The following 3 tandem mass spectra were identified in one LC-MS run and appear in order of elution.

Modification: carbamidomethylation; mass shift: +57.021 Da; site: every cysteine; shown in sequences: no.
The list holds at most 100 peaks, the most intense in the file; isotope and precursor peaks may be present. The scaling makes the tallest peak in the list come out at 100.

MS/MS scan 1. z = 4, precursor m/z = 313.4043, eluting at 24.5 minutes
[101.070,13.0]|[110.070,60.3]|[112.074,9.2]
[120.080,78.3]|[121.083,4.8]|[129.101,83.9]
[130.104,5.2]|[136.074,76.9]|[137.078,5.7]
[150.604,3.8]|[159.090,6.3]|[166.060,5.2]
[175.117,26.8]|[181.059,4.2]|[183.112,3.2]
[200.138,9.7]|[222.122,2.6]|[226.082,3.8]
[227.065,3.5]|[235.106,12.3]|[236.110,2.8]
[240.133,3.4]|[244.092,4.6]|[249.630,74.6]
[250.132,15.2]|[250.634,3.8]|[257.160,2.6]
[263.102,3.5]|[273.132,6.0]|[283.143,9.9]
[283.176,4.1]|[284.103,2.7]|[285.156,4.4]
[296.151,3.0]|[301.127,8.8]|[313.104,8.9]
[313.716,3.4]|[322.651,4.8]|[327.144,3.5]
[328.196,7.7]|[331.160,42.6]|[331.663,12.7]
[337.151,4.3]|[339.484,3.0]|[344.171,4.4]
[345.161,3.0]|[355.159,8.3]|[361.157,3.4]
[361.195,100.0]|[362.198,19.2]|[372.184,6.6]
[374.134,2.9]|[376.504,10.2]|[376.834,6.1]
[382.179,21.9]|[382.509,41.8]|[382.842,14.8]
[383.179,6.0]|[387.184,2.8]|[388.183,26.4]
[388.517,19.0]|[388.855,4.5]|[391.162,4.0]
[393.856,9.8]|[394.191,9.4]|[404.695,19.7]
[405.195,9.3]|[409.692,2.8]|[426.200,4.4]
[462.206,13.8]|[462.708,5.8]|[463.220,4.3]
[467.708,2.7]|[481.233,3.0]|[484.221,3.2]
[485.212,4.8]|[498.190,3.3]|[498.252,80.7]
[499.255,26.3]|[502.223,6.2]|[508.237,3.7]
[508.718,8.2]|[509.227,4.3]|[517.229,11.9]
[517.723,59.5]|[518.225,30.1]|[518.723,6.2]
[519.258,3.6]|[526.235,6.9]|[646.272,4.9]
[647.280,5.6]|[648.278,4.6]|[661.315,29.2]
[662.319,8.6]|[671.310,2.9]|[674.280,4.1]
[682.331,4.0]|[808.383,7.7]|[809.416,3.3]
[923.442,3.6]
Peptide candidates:
* AKQDFYHWR [near certain, 99%]
Fragment matches: immonium Q 101.07, immonium H 110.07, immonium F 120.08, immonium F iso1 121.08, immonium Y 136.07, immonium Y iso1 137.08, immonium W 159.09, y1 175.12, b2-NH3 183.11, b2 200.14, internal DF-CO 235.11, internal DF-CO iso1 236.11, internal QD 244.09, y3^2+ 249.63, y3^2+ iso1 250.13, y3^2+ iso2 250.63, internal KQ 257.16, internal DF 263.10, internal YH-CO 273.13, internal YH 301.13, y4-NH3^2+ 322.65, b3 328.20, y4^2+ 331.16, y4^2+ iso1 331.66, y2-NH3 344.17, y2 361.20, y2 iso1 362.20, internal KQD 372.18, y8^3+ 393.86, y8^3+ iso1 394.19, y5^2+ 404.70, y5^2+ iso1 405.20, y6^2+ 462.21, y6^2+ iso1 462.71, y3 498.25, y3 iso1 499.26, y7-H2O^2+ 517.23, y7-NH3^2+ 517.72, y7-NH3^2+ iso1 518.23, y7-NH3^2+ iso2 518.72, y7^2+ 526.24, y4 661.32, y4 iso1 662.32, y5 808.38

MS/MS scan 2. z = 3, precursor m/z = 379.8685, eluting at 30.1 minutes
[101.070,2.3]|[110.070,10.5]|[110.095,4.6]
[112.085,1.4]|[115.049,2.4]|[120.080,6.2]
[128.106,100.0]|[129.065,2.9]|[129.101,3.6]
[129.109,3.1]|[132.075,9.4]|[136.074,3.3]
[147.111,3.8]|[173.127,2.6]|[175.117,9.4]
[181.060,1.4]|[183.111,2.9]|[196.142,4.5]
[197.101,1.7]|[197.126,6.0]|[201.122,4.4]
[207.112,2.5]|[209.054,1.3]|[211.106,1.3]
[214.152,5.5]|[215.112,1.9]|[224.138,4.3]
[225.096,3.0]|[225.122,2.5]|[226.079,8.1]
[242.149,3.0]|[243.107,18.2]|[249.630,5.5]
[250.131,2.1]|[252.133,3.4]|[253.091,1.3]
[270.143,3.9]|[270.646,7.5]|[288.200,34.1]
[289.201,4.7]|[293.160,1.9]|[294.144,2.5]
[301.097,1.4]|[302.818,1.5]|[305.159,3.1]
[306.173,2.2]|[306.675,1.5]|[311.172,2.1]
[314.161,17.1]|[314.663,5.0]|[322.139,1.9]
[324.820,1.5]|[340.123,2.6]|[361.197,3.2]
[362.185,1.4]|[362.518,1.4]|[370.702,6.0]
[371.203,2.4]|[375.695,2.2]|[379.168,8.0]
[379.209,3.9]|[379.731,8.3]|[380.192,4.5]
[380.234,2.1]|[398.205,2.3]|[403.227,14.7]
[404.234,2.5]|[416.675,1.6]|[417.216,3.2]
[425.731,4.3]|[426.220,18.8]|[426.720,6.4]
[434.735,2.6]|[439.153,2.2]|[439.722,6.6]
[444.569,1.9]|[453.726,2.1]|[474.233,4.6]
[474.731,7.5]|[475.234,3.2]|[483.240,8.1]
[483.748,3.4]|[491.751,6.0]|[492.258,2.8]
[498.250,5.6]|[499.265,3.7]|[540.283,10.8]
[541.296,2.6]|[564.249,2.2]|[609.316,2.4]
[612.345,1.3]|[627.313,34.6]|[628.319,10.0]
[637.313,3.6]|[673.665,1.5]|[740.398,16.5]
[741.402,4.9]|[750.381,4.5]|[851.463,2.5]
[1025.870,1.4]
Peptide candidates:
* (ac)-LNQISHDIR [near certain, 99%]
Fragment matches: immonium Q 101.07, immonium H 110.07, immonium R-NH3 112.09, a1 128.11, a1 iso1 129.11, internal IS-CO 173.13, y1 175.12, internal IS-H2O 183.11, internal SH-CO 197.10, internal IS 201.12, internal NQ-CO 215.11, internal SH 225.10, a2 242.15, internal NQ 243.11, b2-H2O 252.13, internal HD 253.09, b2 270.14, y4^2+ 270.65, y2 288.20, y2 iso1 289.20, y5-H2O^2+ 305.16, y5^2+ 314.16, y5^2+ iso1 314.66, internal SHD 340.12, y6-NH3^2+ 362.19, y6^2+ 370.70, y6^2+ iso1 371.20, b3 398.21, y3 403.23, y3 iso1 404.23, y7-H2O^2+ 425.73, y7-NH3^2+ 426.22, y7-NH3^2+ iso1 426.72, y7^2+ 434.74, y8-NH3^2+ 483.24, y8^2+ 491.75, y4 540.28, y5 627.31, y5 iso1 628.32, y6 740.40, y6 iso1 741.40

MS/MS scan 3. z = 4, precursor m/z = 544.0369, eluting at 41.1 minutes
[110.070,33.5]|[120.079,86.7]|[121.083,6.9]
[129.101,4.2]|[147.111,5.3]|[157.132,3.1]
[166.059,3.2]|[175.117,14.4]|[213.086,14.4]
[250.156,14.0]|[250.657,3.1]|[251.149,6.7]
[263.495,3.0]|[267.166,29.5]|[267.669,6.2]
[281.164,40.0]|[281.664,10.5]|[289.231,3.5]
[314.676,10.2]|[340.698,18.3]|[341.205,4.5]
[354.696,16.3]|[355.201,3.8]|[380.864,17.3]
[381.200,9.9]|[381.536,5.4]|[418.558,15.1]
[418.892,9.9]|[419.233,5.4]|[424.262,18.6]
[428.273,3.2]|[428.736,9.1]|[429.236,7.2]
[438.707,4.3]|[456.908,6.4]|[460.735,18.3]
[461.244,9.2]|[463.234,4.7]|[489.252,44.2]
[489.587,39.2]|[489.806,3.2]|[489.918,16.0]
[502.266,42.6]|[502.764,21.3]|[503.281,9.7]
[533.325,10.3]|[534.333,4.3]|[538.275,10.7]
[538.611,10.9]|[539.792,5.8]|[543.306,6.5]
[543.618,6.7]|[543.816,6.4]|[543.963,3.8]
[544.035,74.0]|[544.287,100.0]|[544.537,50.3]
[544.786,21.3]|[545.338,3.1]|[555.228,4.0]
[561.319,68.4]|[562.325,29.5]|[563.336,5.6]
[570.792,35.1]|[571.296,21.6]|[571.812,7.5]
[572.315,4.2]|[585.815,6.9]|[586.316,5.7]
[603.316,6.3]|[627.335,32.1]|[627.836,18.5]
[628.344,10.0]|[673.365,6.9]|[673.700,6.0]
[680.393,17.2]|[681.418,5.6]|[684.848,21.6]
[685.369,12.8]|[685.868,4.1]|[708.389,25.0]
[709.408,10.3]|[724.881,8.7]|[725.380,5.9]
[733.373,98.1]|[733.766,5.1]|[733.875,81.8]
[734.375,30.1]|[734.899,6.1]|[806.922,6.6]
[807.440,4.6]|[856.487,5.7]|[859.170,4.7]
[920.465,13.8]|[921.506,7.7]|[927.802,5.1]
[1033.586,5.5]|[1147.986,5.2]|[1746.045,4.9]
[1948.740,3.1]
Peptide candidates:
* RPLGHFPDIHFVEEAPRR [near certain, 99%]
Fragment matches: immonium H 110.07, immonium F 120.08, immonium F iso1 121.08, y1 175.12, internal PD 213.09, y4^2+ 250.16, y4^2+ iso1 250.66, internal IH 251.15, b5^2+ 281.16, b5^2+ iso1 281.66, y5^2+ 314.68, b6^2+ 354.70, b6^2+ iso1 355.20, y9^3+ 380.86, y9^3+ iso1 381.20, y9^3+ iso2 381.54, y10^3+ 418.56, y10^3+ iso1 418.89, b4 424.26, y3 428.27, y7^2+ 428.74, y7^2+ iso1 429.24, b8^2+ 460.74, y12^3+ 489.25, y12^3+ iso1 489.59, y12^3+ iso2 489.92, y8^2+ 502.27, y8^2+ iso1 502.76, a5 533.33, a5 iso1 534.33, y13^3+ 538.28, y13^3+ iso1 538.61, precursor^4+ 544.04, precursor^4+ iso1 544.29, precursor^4+ iso2 544.54, precursor^4+ iso3 544.79, b5 561.32, b5 iso1 562.33, y9^2+ 570.79, y9^2+ iso1 571.30, y10^2+ 627.34, y10^2+ iso1 627.84, a6 680.39, y11^2+ 684.85, b6 708.39, y12^2+ 733.37, y12^2+ iso1 733.88, y12^2+ iso2 734.38, b8 920.47

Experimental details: Sample species: Homo sapiens. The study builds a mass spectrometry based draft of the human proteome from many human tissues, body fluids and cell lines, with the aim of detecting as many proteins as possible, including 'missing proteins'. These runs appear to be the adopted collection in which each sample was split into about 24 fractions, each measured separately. Digested with trypsin. The data were collected using HCD fragmentation.